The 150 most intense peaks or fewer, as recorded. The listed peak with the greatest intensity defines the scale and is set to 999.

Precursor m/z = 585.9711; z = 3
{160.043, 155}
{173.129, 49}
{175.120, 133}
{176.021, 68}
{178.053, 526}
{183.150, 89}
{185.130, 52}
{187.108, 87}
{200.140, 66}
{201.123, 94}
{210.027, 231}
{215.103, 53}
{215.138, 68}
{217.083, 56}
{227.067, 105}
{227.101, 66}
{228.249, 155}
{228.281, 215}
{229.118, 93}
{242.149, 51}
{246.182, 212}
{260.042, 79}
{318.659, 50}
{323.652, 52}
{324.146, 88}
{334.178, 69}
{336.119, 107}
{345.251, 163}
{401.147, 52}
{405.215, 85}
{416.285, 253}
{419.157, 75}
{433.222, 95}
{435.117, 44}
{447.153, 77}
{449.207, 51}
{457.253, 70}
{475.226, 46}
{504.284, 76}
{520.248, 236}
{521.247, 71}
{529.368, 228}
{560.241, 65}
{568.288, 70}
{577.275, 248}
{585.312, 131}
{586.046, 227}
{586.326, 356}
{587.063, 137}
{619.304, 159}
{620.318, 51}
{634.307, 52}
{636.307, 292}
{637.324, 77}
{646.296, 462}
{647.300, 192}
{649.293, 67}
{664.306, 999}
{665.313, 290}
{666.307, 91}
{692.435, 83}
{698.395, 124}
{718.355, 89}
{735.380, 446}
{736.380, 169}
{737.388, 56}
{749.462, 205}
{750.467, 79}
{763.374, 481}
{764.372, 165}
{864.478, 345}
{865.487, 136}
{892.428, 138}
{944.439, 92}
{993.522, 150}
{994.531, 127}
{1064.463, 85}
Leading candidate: REFSGSVEDGYLAVVK (0.99)
Mods: none
Calculated mass: 1754.8839 Da
Share of listed intensity explained: 62%
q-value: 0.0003
Observed mass: 1754.891 Da
Order not fixed by the main ion series: R1-F3, V15-K16
Labelled peaks:
y3²⁺ 173.129
LA internal 185.130
SV internal 187.108
VE-CO internal 201.123
VE internal 229.118
y2 246.182
b6-H2O²⁺ 323.652
b6-NH3²⁺ 324.146
GYL internal 334.178
DGY internal 336.119
y3 345.251
GYLA internal 405.215
y4 416.285
b3 433.222
b4 520.248
b4 iso1 521.247
y5 529.368
b5-NH3 560.241
b5 577.275
a6 636.307
b6-H2O 646.296
b6-H2O iso1 647.300
b6 664.306
b6 iso1 665.313
y6 692.435
a7 735.380
a7 iso1 736.380
a7 iso2 737.388
y7 749.462
y7 iso1 750.467
b7 763.374
b7 iso1 764.372
y8 864.478
y8 iso1 865.487
b8 892.428
y9 993.522
y9 iso1 994.531
b10 1064.463

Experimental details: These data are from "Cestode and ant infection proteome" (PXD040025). Organism(s): Temnothorax nylanderi. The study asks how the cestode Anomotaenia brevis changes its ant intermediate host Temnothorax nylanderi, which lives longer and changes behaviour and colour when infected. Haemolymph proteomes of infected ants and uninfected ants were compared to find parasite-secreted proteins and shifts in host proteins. Proteins were cut into peptides with trypsin. Fragmentation by HCD; spectra measured on Q Exactive HF.